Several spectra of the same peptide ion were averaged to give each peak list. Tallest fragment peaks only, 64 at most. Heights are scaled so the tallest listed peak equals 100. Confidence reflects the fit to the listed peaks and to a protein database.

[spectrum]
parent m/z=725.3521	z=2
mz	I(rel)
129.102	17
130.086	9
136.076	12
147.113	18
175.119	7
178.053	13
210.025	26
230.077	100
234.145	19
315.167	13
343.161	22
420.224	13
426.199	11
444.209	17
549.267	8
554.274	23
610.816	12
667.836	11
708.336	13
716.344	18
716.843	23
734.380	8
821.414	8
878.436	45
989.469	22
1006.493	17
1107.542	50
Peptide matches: {"N(+0.98)NITQGSGKEWSK": "highly likely", "NN(+0.98)ITQGSGKEWSK": "less likely"}
Modifications: deamidation on N1 | Calculated mass: 1448.6896 Da | Bonds covered: 11 of 12
Fragment ions, taking the likeliest candidate: [(129.10, "y1-H2O"), (130.09, "y1-NH3"), (147.11, "y1"), (230.08, "b2"), (234.15, "y2"), (315.17, "a3"), (343.16, "b3"), (420.22, "y3"), (426.20, "b4-H2O"), (444.21, "b4"), (549.27, "y4"), (554.27, "y10++"), (610.82, "y11++"), (667.84, "y12++"), (716.84, "prec-NH3++"), (734.38, "y6"), (821.41, "y7"), (878.44, "y8"), (989.47, "y9-NH3"), (1006.49, "y9"), (1107.54, "y10")]

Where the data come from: The sample was prepared from Escherichia coli. Fragmentation was done with HCD.